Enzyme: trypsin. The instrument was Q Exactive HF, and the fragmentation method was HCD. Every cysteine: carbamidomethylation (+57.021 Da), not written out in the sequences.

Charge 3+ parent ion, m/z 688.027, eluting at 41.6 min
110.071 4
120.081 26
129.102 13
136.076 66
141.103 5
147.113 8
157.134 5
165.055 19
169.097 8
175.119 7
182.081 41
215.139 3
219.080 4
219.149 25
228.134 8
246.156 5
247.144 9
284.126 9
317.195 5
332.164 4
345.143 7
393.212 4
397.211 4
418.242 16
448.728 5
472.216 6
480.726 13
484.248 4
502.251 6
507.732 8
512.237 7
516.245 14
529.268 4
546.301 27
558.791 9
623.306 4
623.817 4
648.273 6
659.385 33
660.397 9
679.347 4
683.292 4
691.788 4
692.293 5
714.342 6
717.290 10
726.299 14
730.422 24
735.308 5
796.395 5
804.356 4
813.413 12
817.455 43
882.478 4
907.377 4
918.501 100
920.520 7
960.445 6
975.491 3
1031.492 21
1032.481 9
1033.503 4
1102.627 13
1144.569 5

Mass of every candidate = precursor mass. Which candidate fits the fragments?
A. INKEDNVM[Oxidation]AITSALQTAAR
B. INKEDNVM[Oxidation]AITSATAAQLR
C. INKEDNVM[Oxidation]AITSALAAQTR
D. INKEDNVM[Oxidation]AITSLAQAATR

A = INKEDNVM[Oxidation]AITSALQTAAR. For the b and y ions, the match counts are 19 for A, 15 for B, 16 for C and 16 for D.

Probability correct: 99%
Peak assignments: 918.501: y9; 817.455: y8; 659.385: y6; 546.301: y5; 730.422: y7; 1031.492: b9; 418.242: y4; 516.245: b9++; 1102.627: y11; 480.726: b8++; 813.413: b7; 228.134: b2; 507.732: b9-NH3++; 175.119: y1; 472.216: b8-NH3++; 960.445: b8; 714.342: b6; 1144.569: b10; 317.195: y3; 246.156: y2; 623.306: b11++; 529.268: y5-NH3; 332.164: M[Oxidation]AI internal; 219.080: M[Oxidation]A internal; 215.139: IT internal